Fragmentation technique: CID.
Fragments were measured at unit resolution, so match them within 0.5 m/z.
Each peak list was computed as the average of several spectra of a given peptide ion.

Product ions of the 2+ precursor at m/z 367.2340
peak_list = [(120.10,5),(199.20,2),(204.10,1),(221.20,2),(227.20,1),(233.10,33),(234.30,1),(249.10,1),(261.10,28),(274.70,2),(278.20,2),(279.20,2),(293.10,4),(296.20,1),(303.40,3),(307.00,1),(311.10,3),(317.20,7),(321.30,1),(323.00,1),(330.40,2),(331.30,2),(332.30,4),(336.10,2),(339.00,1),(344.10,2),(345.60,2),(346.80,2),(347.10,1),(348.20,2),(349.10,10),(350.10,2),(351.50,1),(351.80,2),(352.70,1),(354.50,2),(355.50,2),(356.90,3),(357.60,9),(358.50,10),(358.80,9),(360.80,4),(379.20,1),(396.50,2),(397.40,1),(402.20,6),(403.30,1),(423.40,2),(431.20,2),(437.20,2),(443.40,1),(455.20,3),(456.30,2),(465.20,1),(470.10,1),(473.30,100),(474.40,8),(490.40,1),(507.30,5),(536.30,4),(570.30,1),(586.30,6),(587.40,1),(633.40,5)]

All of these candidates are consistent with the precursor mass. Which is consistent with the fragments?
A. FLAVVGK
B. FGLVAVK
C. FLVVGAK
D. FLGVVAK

A (FLAVVGK). Matched fragment ions of the b and y series: 8 for A, 3 for B, 5 for C and 5 for D.

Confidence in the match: high, 99%
Annotated peaks: 473.30 y(5), 233.10 a(2), 261.10 b(2), 358.50 precursor-H2O^2+, 474.40 y(5) iso1, 586.30 y(6), 402.20 y(4), 332.30 b(3), 403.30 y(4) iso1